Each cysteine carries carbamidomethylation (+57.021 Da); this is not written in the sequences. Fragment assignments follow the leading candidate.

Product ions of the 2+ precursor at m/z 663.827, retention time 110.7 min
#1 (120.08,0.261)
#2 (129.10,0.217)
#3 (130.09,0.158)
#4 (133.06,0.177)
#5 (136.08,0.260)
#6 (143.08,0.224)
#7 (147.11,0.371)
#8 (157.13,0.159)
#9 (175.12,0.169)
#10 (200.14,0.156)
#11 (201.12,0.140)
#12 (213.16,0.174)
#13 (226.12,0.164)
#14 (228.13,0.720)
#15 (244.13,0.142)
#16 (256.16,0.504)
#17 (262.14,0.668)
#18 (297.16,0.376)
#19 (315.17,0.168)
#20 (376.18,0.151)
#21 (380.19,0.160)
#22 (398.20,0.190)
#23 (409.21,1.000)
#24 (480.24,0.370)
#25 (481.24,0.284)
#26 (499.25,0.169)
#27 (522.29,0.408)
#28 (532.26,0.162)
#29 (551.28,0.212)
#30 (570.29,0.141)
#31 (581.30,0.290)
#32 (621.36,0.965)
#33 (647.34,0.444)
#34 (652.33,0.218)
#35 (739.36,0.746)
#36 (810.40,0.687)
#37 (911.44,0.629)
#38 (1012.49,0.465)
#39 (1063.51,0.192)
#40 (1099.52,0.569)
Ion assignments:
| m/z | ion |
|---|---|
| 409.21 | y3 |
| 739.36 | y7 |
| 228.13 | b2 |
| 810.40 | y8 |
| 262.14 | y2 |
| 911.44 | y9 |
| 1099.52 | y11 |
| 1012.49 | y10 |
| 297.16 | b3-18 |
| 147.11 | y1 |
| 480.24 | y4 |
| 120.08 | immonium F |
| 143.08 | int(AA) |
| 652.33 | y6 |
| 129.10 | y1-18 |
| 551.28 | y5 |
| 398.20 | b4-18 |
| 499.25 | b5-18 |
| 315.17 | b3 |
| 130.09 | y1-17 |
| 200.14 | a2 |
| 244.13 | y2-18 |
| 570.29 | b6-18 |
| 201.12 | int(LS) |
Rank 1: (+43.01)-ALSTTASTAAFDK (confident)
Formula: C56H91N15O22 | Protein's organism: Homo sapiens | Measured neutral mass: 1325.639 Da

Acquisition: Taxonomy: Homo sapiens. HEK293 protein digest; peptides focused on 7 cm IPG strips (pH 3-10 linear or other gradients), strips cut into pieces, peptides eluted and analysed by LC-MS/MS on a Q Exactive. The sample: run type: fraction series; strain: HEK293; material: cells; dose: 250 µg peptide; fraction: 01. Proteins were subjected to digestion with trypsin. Peptides were fragmented with HCD.